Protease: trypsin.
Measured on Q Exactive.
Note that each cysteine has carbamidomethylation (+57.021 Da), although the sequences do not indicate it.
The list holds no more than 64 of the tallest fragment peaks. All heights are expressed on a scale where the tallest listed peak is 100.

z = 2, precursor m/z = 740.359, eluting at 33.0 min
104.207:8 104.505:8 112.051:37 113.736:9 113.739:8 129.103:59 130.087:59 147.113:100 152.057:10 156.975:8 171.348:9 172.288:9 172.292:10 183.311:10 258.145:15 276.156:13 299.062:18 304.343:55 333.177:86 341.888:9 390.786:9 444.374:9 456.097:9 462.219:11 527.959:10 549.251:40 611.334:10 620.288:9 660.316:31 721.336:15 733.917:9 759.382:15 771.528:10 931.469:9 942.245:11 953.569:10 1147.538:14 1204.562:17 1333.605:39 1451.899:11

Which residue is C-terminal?
The residue is lysine (K).

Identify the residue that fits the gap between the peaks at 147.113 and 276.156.
The two peaks differ by 129.043; this matches glutamate (E), residue mass 129.043.

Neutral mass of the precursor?
The expression (m/z − 1.00728) × 2 evaluates to 1478.703 Da.

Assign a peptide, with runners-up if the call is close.
RDGTMVVTASEGEK
Estimated probability: 0.99

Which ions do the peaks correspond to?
[(147.113, "y1"), (333.177, "y3"), (130.087, "y1-NH3"), (129.103, "y1-H2O"), (549.251, "y5"), (1333.605, "b13"), (660.316, "b6"), (1204.562, "b12"), (258.145, "y2-H2O"), (759.382, "b7"), (721.336, "y7"), (1147.538, "b11"), (276.156, "y2"), (462.219, "y4"), (620.288, "y6"), (931.469, "b9")]

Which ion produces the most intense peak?
Ion: y1. m/z: 147.113. Corresponds to the last residue (K), charge 1+.

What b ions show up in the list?
b6, b7, b9, b11, b12 and b13.

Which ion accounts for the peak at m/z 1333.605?
m/z: 1333.605 | Ion: b13 | Description: the first 13 residues (RDGTMVVTASEGE), charge 1+

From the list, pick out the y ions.
y1, y2, y3, y4, y5, y6 and y7.